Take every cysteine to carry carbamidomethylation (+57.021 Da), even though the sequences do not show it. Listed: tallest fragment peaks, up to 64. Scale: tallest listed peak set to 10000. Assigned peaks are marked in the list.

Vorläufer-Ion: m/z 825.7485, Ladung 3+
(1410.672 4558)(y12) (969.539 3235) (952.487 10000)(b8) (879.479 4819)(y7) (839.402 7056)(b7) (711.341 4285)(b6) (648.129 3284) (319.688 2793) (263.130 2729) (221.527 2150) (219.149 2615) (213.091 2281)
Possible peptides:
1. RPDNIDQIIDDTEAYLDEVLK: 90%
Mods: none | Formula: C107H171N27O40 | Precursor mass error: +2.4 ppm | Share of listed intensity explained: 62% | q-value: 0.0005 | Source protein: RNA-binding protein KhpB (khpB, B0MH44) | Residues: 103-123 | Neutral mass: 2474.224 Da | Residues the ladder does not order: R1-D6, D10-A14, Y15-K21

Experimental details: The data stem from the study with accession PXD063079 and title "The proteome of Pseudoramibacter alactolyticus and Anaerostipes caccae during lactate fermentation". The study's record names Anaerostipes caccae and Pseudoramibacter alactolyticus. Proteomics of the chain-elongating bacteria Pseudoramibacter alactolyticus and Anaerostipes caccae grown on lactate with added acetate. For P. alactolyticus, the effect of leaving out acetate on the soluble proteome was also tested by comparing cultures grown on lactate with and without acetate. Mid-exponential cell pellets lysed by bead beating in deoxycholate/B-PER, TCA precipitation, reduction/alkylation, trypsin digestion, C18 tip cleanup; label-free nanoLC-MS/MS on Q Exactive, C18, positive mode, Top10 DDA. Sample conditions: material: cells; time: mid-exponential phase. Digest: trypsin. Recorded with HCD fragmentation (instrument: Q Exactive).